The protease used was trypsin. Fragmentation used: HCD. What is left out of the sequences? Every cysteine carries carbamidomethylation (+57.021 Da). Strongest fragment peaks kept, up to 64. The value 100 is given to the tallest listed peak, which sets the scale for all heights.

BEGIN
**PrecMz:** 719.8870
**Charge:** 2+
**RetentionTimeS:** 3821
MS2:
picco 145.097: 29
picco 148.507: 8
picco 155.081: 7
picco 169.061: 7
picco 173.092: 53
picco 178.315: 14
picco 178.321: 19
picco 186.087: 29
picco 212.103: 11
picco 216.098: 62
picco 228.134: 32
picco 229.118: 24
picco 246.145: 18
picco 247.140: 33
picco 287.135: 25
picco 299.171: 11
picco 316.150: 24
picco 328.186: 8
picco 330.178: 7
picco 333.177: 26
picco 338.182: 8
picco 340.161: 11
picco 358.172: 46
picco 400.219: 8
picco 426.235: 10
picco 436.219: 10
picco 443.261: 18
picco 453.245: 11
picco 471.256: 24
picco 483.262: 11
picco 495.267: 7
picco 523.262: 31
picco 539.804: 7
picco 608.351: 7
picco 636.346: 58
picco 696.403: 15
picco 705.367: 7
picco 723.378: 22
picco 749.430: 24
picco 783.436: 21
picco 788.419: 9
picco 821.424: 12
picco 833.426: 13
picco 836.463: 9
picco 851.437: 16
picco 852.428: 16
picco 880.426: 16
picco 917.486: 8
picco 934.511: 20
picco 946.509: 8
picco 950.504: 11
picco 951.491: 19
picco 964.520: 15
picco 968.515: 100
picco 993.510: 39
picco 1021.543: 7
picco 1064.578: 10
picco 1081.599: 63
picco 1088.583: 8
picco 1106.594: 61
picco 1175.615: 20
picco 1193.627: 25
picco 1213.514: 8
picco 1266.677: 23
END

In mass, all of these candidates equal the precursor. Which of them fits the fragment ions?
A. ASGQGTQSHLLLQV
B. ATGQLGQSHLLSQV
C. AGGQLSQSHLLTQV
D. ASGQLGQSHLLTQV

Which one? B, ATGQLGQSHLLSQV.

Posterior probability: 99%
Peak annotations: {"145.097": "a2", "155.081": "b2-H2O", "173.092": "b2", "186.087": "internal GQ", "212.103": "b3-H2O", "216.098": "internal QS", "228.134": "y2-H2O", "229.118": "y2-NH3", "246.145": "y2", "287.135": "internal TGQ", "299.171": "internal GQL", "316.150": "y3-NH3", "330.178": "a4", "333.177": "y3", "338.182": "internal SHL", "340.161": "b4-H2O", "358.172": "b4", "400.219": "internal TGQL", "443.261": "a5", "453.245": "b5-H2O", "471.256": "b5", "696.403": "y6", "783.436": "y7", "852.428": "a9", "880.426": "b9", "950.504": "y9-H2O", "951.491": "y9-NH3", "968.515": "y9", "993.510": "b10", "1064.578": "y10-NH3", "1081.599": "y10", "1088.583": "b11-H2O", "1106.594": "b11", "1175.615": "b12-H2O", "1193.627": "b12", "1266.677": "y12"}